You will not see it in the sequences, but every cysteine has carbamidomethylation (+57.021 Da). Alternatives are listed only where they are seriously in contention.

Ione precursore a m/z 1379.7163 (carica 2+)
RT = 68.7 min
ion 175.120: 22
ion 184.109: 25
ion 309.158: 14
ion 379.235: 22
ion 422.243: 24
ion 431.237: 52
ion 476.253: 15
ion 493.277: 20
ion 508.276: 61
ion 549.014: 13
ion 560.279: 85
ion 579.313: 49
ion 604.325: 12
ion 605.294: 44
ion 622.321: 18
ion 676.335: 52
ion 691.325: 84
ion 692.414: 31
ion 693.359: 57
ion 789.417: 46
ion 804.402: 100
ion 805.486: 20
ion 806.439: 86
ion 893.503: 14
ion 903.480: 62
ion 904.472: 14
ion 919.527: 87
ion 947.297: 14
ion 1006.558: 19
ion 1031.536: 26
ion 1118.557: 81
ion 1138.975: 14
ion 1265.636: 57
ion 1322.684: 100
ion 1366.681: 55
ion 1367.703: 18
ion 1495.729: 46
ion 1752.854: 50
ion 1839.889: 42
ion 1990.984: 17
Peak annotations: 804.402 [y6], 1322.684 [y24++], 919.527 [b9], 806.439 [b8], 560.279 [y4], 691.325 [y5], 1118.557 [y9], 903.480 [y7], 508.276 [internal PPLAE], 693.359 [b7], 1265.636 [y10], 1366.681 [y11], 676.335 [b7-NH3], 431.237 [y3], 1752.854 [y15], 579.313 [internal PPLAEA], 789.417 [b8-NH3], 1495.729 [y12], 605.294 [b6-NH3], 1839.889 [y16], 1031.536 [y8], 184.109 [a2], 422.243 [b4], 175.120 [y1], 379.235 [internal PPLA], 493.277 [b5], 1006.558 [b10], 622.321 [b6], 476.253 [b5-NH3], 309.158 [b3]
Top hit: NPPLAEALLSGSLETFSQVLMEQQR - 0.99
PTMs: none; Chemical formula: C120H196N32O40S; Calculated mass: 2757.4007 Da; Precursor mass error: +6.3 ppm; Matched intensity: 90%; Backbone bonds with an ion: 20 of 24; Protein: Protein DDI1 homolog 1 (DDI1, Q8WTU0); Organism: Homo sapiens; Neutral mass: 2757.418 Da; Residues the ladder does not order: G11-L13

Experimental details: This one is from Homo sapiens. The protease used was trypsin. The method of fragmentation was HCD.